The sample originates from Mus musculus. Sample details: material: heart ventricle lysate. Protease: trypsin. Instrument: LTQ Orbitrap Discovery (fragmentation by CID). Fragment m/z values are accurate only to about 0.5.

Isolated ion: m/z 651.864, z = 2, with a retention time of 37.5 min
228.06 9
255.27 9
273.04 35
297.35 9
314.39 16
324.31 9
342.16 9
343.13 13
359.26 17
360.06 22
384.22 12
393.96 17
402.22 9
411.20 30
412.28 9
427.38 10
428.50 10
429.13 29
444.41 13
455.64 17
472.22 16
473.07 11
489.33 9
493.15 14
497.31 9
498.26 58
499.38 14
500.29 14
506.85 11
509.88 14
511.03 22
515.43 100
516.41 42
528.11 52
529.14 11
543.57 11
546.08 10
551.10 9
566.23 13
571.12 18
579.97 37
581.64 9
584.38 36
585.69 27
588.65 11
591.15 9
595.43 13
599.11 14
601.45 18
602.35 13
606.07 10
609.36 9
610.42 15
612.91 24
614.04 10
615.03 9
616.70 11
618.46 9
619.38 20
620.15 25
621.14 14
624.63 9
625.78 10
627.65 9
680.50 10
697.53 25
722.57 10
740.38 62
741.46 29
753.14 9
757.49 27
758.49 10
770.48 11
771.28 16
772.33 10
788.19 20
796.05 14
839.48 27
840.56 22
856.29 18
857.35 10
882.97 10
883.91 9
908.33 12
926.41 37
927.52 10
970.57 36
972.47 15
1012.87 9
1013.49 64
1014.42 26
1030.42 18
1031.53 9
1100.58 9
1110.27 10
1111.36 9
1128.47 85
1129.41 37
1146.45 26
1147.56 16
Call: (+57.02)-SQSSVLEAIRR, strong, 85% or anything else, very weak, 15%
Modifications: carbamidomethylation on the N-terminus
Intensity explained: 27%
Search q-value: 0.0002
Protein: Collagen alpha-3(VI) chain (Col6a3, E9PWQ3)
Location: 1492-1502
Protein's organism: Mus musculus
Observed mass: 1301.713 Da
Residues whose order the peaks leave open: S4-V5, L6-E7
Fragment matches:
m/z 444.41: y3
m/z 515.43: y4
m/z 757.49: y6
m/z 1030.42: y9
m/z 579.97: y10 2+
m/z 273.04: b2
m/z 360.06: b3
m/z 546.08: b5
m/z 972.47: b9
m/z 1128.47: b10
m/z 497.31: y4-H2O
m/z 342.16: b3-H2O
m/z 343.13: b3-NH3
m/z 429.13: b4-H2O
m/z 516.41: y4 isotope
m/z 758.49: y6 isotope
m/z 1031.53: y9 isotope
m/z 1129.41: b10 isotope